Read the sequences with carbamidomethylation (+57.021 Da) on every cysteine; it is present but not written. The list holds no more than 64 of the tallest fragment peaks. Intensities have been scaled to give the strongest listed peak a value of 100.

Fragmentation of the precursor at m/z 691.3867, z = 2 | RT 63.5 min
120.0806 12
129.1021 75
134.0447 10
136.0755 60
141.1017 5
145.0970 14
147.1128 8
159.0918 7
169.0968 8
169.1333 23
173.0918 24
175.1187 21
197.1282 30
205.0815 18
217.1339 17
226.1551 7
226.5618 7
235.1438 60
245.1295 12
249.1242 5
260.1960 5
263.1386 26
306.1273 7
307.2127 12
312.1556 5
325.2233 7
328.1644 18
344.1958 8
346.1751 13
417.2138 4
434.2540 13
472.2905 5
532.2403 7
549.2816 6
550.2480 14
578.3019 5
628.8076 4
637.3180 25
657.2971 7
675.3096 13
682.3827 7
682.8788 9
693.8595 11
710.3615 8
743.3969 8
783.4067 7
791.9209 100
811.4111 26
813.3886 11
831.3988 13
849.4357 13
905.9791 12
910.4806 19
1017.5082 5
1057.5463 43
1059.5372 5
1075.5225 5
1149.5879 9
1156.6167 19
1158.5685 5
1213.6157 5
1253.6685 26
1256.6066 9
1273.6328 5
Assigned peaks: 175.1187 -> y1 +R; 710.3615 -> y6; 811.4111 -> y7 +T; 910.4806 -> y8 +V; 1057.5463 -> y9 +F; 1156.6167 -> y10 +V; 1253.6685 -> y11 +P; 226.1551 -> b2 +KP; 325.2233 -> b3 +V; 472.2905 -> b4 +F; 307.2127 -> b3-H2O; 682.3827 -> precursor-H2O 2+; 682.8788 -> precursor-NH3 2+; 344.1958 -> internal PVF; 120.0806 -> immonium F; 136.0755 -> immonium Y
Suggested sequence: KPVFVTAMGYIR, 0.99
Monoisotopic mass: 1380.7588 Da
Precursor error: +0.1 ppm
Precursor neutral mass: 1380.759 Da
Residues whose order the peaks leave open: A7-I11

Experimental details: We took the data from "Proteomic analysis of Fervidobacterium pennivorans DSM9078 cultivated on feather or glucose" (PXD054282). Sample: Fervidobacterium pennivorans DSM 9078. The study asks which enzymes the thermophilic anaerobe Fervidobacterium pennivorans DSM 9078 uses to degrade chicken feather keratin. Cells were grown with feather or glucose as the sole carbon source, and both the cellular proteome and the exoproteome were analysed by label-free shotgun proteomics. Experimental condition: strain: DSM 9078; genome: CP003260. Protein cleavage by trypsin. The instrument used was Orbitrap Exploris 480.